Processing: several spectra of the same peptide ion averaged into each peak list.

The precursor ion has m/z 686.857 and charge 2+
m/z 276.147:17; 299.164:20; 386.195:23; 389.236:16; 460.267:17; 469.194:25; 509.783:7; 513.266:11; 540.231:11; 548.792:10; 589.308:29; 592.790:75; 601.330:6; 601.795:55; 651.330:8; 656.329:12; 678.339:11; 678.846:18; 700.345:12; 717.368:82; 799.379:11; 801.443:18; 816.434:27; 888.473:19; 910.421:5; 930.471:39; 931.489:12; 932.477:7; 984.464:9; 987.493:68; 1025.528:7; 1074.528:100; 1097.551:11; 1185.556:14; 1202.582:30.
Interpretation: AVQSGNVQEAIEK [very strong, 99%]
Modified residues: none | Chemical formula: C57H97N17O22 | Share of listed intensity explained: 84% | Backbone bonds with an ion: 11 of 12 | Order not shown by the fragments: E12-K13
Peak identities:
m/z 276.147:17 (y2); 299.164:20 (b3); 386.195:23 (b4); 389.236:16 (y3); 460.267:17 (y4); 469.194:25 (none); 509.783:7 (none); 513.266:11 (none); 540.231:11 (b6-NH3); 548.792:10 (none); 589.308:29 (y5); 592.790:75 (y11-H2O^2); 601.330:6 (none); 601.795:55 (y11^2); 651.330:8 (y12^2); 656.329:12 (b7); 678.339:11 (precursor-NH3^2); 678.846:18 (none); 700.345:12 (y6-NH3); 717.368:82 (y6); 799.379:11 (none); 801.443:18 (none); 816.434:27 (y7); 888.473:19 (none); 910.421:5 (none); 930.471:39 (y8); 931.489:12 (y8+i); 932.477:7 (y8+2i); 984.464:9 (b10); 987.493:68 (y9); 1025.528:7 (none); 1074.528:100 (y10); 1097.551:11 (b11); 1185.556:14 (y11-NH3); 1202.582:30 (y11).

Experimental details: Origin (species): Zea mays. Fragmented by CID.